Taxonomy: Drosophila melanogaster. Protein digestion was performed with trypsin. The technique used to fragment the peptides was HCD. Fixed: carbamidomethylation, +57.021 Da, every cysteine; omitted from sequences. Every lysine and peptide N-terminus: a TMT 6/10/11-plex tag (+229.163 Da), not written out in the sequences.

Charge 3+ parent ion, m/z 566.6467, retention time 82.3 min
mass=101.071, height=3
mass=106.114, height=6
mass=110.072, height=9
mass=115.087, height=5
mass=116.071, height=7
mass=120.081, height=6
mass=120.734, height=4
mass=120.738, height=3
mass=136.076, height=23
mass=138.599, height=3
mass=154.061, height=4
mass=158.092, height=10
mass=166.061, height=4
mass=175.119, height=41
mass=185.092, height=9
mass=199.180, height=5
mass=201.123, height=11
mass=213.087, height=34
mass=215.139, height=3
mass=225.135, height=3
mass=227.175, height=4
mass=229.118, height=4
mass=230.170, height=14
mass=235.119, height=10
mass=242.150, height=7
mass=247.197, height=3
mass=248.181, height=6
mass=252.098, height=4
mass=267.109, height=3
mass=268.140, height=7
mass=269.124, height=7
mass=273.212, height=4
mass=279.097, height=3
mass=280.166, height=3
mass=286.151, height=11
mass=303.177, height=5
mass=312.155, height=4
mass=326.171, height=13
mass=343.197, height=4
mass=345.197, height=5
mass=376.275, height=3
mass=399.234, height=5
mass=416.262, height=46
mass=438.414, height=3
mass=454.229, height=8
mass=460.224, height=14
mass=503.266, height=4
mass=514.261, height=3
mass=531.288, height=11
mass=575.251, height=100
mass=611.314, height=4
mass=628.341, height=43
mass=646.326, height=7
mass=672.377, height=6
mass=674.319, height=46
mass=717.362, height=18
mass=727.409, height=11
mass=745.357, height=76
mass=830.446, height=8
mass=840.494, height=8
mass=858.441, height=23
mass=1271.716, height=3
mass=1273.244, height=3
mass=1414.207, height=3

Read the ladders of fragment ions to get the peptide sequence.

The precursor has m/z 566.6467 and charge 3+, which gives a neutral mass of 1696.918 Da.

y-ion series, C-terminus onward, starting at 19.018 (water plus a proton):
y1 175.119: +156.101 = R
y2 303.177: +128.058 = Q
y3 416.262: +113.085 = L/I
y4 531.288: +115.026 = D
y5 628.341: +97.053 = P
y6 727.409: +99.068 = V
y7 840.494: +113.085 = L/I
The whole peptide (MH+) lies 857.43 above the last y ion, matching residues left unassigned

b series, read from the N-terminus, starting from a proton (1.007):
b1 345.197: +344.190 = D with the terminal +229.16
b2 460.224: +115.027 = D
b3 575.251: +115.027 = D
b4 674.319: +99.068 = V
b5 745.357: +71.038 = A
b6 858.441: +113.084 = L/I

This spectrum was matched to DDDVALIVPDLQR, which has a computed mass of 1696.920 Da. These steps cannot tell L from I.

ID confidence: high, 99%
Identified fragments: imm Q = 101.071 | y1-NH3 = 158.092 | y1 = 175.119 | int. PD-CO = 185.092 | int. LI-CO = 199.180 | int. DL-CO = 201.123 | int. PD = 213.087 | int. LI = 227.175 | int. DL = 229.118 | intact tag = 230.170 | int. LQ = 242.150 | y2-NH3 = 286.151 | y2 = 303.177 | int. VPD = 312.155 | int. PDL = 326.171 | b1 = 345.197 | y3-NH3 = 399.234 | y3 = 416.262 | int. PDLQ = 454.229 | b2 = 460.224 | y4-NH3 = 514.261 | y4 = 531.288 | b3 = 575.251 | y5-NH3 = 611.314 | y5 = 628.341 | a4 = 646.326 | b4 = 674.319 | a5 = 717.362 | y6 = 727.409 | b5 = 745.357 | a6 = 830.446 | y7 = 840.494 | b6 = 858.441